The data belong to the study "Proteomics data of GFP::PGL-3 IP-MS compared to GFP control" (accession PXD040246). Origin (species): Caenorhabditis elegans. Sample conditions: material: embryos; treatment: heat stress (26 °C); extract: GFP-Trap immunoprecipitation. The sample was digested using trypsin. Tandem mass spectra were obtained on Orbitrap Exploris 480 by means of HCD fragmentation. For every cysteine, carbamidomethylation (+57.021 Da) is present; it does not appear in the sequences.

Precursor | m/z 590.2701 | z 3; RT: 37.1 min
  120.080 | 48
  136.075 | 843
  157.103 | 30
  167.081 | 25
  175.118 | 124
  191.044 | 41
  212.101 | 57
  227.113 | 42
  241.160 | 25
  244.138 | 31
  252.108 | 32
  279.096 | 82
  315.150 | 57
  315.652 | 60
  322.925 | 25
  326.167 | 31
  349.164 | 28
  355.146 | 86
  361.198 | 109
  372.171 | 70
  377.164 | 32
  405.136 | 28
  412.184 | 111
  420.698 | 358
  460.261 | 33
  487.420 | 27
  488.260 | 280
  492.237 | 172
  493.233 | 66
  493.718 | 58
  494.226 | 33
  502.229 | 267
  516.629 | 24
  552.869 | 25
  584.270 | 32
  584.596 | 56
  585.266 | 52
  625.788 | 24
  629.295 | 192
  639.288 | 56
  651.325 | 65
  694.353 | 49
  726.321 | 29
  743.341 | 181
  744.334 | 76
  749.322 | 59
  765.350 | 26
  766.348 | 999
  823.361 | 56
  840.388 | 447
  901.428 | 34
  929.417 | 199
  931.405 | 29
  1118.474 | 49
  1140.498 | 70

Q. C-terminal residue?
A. R (arginine).

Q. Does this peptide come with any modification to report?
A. Nope.

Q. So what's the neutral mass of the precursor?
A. 1767.788 Da, obtained as 3 × (m/z − 1.00728).

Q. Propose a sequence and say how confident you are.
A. RSPFYDYPNHMWR - near certain

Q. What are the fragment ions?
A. {"766.35": "b6", "136.08": "imm(Y)", "840.39": "y6", "420.70": "y6^2+", "488.26": "b4", "502.23": "y7^2+", "929.42": "b7", "629.30": "y4", "743.34": "y5", "492.24": "y3", "175.12": "y1", "412.18": "y6-17^2+", "361.20": "y2", "279.10": "int(YD)", "1140.50": "b9", "372.17": "y5^2+", "651.33": "b5", "749.32": "b6-17", "493.72": "y7-17^2+", "212.10": "int(PN)", "315.15": "y4^2+", "639.29": "b10^2+", "584.60": "p-17^3+", "823.36": "y6-17", "1118.47": "y8", "120.08": "imm(F)", "227.11": "b2-17", "460.26": "a4", "584.27": "p-18^3+", "252.11": "int(NH)", "326.17": "b5^2+", "244.14": "b2", "726.32": "y5-17"}

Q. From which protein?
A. DnaJ homolog subfamily C member 10 (dnj-27, Q9XWE1), residues 643 to 655.

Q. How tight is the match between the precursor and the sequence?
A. Against the calculated m/z of 590.2719, the error is -3.1 ppm.

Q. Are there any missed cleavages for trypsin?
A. 1, after R1.